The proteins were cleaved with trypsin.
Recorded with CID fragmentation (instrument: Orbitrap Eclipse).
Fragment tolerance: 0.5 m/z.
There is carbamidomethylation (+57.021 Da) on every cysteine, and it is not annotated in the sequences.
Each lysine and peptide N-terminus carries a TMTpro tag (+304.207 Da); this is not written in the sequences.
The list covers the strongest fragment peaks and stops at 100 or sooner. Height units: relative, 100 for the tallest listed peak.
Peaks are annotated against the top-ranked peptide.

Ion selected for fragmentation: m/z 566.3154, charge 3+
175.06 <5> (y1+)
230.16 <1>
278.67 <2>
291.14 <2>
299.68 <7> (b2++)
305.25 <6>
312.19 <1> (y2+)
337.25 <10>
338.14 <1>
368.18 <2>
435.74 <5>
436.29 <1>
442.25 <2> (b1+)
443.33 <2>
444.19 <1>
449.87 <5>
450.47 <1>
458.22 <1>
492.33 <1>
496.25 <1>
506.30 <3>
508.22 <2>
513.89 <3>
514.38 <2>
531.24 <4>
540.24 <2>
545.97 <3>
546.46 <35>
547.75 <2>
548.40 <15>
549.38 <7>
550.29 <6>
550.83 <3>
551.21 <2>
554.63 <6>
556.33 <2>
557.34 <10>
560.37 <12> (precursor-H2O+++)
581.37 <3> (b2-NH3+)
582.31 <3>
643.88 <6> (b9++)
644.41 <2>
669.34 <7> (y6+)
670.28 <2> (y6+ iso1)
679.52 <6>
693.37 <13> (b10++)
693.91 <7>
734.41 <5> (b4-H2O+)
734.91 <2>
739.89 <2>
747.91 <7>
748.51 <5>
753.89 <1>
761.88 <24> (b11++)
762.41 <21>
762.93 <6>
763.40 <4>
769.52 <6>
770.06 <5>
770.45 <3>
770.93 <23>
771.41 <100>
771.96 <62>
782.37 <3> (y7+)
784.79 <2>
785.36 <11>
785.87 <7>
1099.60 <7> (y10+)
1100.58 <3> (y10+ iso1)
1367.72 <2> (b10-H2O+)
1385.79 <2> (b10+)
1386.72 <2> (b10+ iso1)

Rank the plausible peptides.
HRPGYISGNVHR (0.99)

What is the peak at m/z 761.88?
The ion observed at m/z 761.88 is b11++. It represents the first 11 residues (HRPGYISGNVH), charge 2+.

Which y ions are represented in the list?
y1, y2, y6, y7 and y10.